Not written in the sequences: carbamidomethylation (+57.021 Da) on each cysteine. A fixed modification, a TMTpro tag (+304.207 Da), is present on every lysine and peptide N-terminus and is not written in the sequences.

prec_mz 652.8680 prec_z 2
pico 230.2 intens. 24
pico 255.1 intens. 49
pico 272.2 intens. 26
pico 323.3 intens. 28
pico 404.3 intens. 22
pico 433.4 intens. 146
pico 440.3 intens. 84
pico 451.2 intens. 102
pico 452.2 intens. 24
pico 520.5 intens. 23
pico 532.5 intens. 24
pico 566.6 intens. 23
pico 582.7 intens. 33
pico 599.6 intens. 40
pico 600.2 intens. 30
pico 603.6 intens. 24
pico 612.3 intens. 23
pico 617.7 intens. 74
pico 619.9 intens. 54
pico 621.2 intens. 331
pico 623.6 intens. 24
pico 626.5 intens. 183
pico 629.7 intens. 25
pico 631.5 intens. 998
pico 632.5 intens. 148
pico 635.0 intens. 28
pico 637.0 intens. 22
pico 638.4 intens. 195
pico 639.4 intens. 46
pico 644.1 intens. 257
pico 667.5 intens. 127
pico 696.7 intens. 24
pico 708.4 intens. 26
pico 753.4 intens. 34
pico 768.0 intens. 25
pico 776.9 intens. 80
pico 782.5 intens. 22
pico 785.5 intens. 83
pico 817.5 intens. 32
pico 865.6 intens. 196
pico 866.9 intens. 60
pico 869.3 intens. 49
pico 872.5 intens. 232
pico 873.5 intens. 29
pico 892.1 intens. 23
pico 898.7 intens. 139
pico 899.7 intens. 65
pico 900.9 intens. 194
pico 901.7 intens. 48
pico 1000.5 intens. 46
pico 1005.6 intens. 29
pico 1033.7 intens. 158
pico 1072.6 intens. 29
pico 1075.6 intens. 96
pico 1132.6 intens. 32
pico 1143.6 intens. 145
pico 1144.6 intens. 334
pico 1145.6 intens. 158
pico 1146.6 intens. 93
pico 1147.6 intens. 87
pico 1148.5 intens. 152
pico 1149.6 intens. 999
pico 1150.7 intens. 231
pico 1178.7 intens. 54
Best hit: QSFPTPAPR
Match confidence: 98%
Modifications: only the fixed ones; Elemental formula: C53[13C]7H94N14[15N]2O16; Calculated mass: 1303.7209 Da; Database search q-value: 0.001; From protein: Microtubule-associated protein 6 (Map6, Q7TSJ2); Position in protein: 708-716; Protein's organism: Mus musculus; Neutral mass: 1303.721 Da; Cleavage: one end was not made by the enzyme
Annotated peaks: y2 272.2, y4 440.3, y6 638.4, y7 785.5, y8 872.5, b1 433.4, b2 520.5, b3 667.5, b5 865.6, b7 1033.7, a7 1005.6, precursor-H2O++ 644.1, y8 isotope 873.5

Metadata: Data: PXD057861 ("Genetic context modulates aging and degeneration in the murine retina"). The sample was taken from Mus musculus. Experimental condition: material: retina; mixed conditions: nine mouse strains at 4, 12 and 18 months, both sexes, plus pooled carrier channel. Proteolytic enzyme: trypsin. Acquired on Orbitrap Eclipse with CID. Low-resolution MS/MS; allow 0.5 m/z on fragment masses.